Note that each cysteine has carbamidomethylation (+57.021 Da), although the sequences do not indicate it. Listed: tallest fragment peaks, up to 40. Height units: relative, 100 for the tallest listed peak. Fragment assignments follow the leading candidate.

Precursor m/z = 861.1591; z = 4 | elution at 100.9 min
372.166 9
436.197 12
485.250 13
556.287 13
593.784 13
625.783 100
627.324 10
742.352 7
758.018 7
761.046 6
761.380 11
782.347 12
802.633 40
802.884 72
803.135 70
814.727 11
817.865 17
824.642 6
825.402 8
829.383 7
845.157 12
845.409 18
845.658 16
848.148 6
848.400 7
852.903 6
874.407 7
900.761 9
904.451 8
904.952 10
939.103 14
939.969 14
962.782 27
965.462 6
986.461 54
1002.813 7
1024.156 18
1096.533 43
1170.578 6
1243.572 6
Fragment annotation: 372.166 is b3; 436.197 is y3; 485.250 is b4; 556.287 is b5; 593.784 is y10-CH4SO++; 625.783 is y10++; 627.324 is b6; 742.352 is b7; 758.018 is y21+++; 782.347 is y13++; 802.633 is y30++++; 802.884 is y30++++ 13C; 803.135 is y30++++ 13C2; 817.865 is y14++; 829.383 is y23+++; 845.157 is precursor-CH4SO++++; 845.409 is precursor-CH4SO++++ 13C; 845.658 is precursor-CH4SO++++ 13C2; 874.407 is y15++; 900.761 is y25+++; 904.451 is b18++; 904.952 is b18++ 13C; 939.103 is y26+++; 939.969 is b19++; 962.782 is y27+++; 986.461 is y17++; 1002.813 is b29+++; 1024.156 is y29+++; 1096.533 is b22++; 1170.578 is b11; 1243.572 is y23++
Possible peptides:
  FSHLAADTIVN(deam)GAATSHLAPTDPADRLM(ox)DTCR 80%
  FSHLAADTIVN(deam)GAATSHLAPTDP(ox)ADRLMDTCR 5%
The fragments leave the site open.
Protein: Huntingtin-interacting protein 1-related protein (Hip1r, Q9JKY5)
Location: 695-726
Observed mass: 3440.607 Da

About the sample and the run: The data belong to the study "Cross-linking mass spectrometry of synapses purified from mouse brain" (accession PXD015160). Species sampled: Mus musculus. Cross-linking mass spectrometry of mouse hippocampal synaptosomes cross-linked with DSSO to map synaptic protein complexes. Three biologically independent replicates were analysed, each fractionated by strong cation exchange. Recorded for this sample: material: hippocampal synaptosomes; treatment: DSSO cross-linking. The enzyme used for digestion was trypsin. Acquisition: CID on LTQ Orbitrap.